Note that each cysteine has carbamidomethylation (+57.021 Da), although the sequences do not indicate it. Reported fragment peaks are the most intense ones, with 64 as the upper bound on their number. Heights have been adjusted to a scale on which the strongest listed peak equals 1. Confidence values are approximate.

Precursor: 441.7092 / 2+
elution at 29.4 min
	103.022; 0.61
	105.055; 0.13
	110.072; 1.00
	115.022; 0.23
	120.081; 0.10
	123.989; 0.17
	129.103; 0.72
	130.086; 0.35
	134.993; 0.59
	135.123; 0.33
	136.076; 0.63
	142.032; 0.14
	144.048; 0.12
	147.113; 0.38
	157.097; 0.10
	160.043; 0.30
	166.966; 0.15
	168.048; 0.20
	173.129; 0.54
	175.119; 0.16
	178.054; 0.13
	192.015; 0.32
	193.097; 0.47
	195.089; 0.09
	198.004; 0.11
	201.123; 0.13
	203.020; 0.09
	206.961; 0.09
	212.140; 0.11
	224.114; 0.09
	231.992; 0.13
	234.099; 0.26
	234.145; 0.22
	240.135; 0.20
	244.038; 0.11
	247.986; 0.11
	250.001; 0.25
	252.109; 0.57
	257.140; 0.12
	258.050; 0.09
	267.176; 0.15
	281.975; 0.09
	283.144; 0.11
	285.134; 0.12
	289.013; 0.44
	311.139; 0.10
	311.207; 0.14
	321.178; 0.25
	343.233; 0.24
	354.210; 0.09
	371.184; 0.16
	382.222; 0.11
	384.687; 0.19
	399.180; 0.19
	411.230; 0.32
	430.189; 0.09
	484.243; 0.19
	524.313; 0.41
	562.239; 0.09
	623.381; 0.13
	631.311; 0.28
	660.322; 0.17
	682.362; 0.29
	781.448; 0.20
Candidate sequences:
1) GGHFYSSK | 0.99
Modifications: none; Molecular formula: C40H55N11O12; Precursor error: +0.8 ppm; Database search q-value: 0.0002; Organism: Mus musculus; Order not shown by the fragments: none
Explained peaks: imm H (110.072); imm F (120.081); y1-H2O (129.103); y1-NH3 (130.086); imm Y (136.076); y1 (147.113); a3 (224.114); b3-H2O (234.099); y2 (234.145); b3 (252.109); y3 (321.178); a4 (371.184); y6++ (384.687); b4 (399.180); y4 (484.243); b5 (562.239); y5 (631.311)

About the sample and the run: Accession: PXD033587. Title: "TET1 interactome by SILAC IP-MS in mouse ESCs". Species of origin: Mus musculus. Sample conditions: material: embryonic stem cells; silac mix: Tet1 FLAG IP (light) vs empty vector IP (heavy). Digestion enzyme: trypsin. Fragmentation: HCD; instrument: LTQ Orbitrap Velos.